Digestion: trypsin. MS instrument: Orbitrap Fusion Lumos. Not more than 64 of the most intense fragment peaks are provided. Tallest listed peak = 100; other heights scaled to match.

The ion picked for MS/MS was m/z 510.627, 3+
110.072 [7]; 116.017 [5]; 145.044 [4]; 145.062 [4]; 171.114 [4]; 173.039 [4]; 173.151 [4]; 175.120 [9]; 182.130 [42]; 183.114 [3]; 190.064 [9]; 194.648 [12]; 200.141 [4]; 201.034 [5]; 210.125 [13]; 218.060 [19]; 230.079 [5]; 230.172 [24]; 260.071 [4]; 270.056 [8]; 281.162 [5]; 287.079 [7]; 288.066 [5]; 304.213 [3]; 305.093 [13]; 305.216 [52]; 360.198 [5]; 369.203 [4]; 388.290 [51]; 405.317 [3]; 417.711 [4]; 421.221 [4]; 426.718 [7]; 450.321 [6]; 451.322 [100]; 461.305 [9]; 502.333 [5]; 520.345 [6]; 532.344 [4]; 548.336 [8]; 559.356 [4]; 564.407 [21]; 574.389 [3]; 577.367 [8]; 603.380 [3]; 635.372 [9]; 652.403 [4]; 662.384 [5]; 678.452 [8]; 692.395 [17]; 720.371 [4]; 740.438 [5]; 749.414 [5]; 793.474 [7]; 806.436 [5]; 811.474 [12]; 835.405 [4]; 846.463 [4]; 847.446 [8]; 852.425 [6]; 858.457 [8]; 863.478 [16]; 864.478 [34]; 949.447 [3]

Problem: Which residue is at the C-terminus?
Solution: K = lysine.

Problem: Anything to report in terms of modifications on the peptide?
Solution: Yes, this peptide carries a TMTpro tag on the N-terminus, oxidation on M1 and a TMTpro tag on K7.

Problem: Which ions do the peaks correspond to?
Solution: y1 451.322, y2 564.407, y3 678.452, y4 793.474, b3++ 369.203, b4 852.425, b4++ 426.718, b3-NH3 720.371, b3-H2O++ 360.198, b4-NH3 835.405, b4-H2O++ 417.711, b5-NH3 949.447, cleaved tag 305.216

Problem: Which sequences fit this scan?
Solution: [+304.2071]-M[+15.9949]ERDNLK[+304.2071]
Conf.: 0.98